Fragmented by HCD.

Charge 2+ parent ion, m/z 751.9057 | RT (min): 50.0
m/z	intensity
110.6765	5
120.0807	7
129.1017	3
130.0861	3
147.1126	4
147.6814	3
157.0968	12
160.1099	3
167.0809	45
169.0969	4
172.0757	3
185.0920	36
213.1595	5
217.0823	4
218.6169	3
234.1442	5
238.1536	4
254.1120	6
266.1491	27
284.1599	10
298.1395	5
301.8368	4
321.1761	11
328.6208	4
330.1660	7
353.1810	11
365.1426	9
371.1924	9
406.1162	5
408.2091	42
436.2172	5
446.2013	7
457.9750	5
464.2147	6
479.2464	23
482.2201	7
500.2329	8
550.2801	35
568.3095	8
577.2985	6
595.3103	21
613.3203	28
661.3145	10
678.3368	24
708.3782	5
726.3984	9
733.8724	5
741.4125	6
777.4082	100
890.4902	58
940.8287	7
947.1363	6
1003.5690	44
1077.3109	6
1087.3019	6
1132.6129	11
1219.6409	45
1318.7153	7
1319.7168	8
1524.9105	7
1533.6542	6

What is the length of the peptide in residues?
It contains 15 residues.

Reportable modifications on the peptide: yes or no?
No, there is none to report.

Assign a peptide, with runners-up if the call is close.
PSVSELIVQAASSSK
Match probability: 99%

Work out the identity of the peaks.
y1-H2O+ = 129.1017, y1-NH3+ = 130.0861, y1+ = 147.1126, a2+ = 157.0968, b2-H2O+ = 167.0809, b2+ = 185.0920, IV internal = 213.1595, SE internal = 217.0823, y2+ = 234.1442, b3-H2O+ = 266.1491, b3+ = 284.1599, y3+ = 321.1761, SEL internal = 330.1660, b4-H2O+ = 353.1810, b4+ = 371.1924, y4+ = 408.2091, y5+ = 479.2464, b5-H2O+ = 482.2201, b5+ = 500.2329, y6+ = 550.2801, b6-H2O+ = 595.3103, b6+ = 613.3203, y7-NH3+ = 661.3145, y7+ = 678.3368, b7+ = 726.3984, y8+ = 777.4082, y9+ = 890.4902, y10+ = 1003.5690, y11+ = 1132.6129, y12+ = 1219.6409, y13+ = 1318.7153, y13+ iso1 = 1319.7168

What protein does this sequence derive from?
Histone H1.1 (H1-1, Q02539), residues 41 to 55.

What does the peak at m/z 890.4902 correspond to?
m/z 890.4902, ion y9+, the last 9 residues (IVQAASSSK), charge 1+.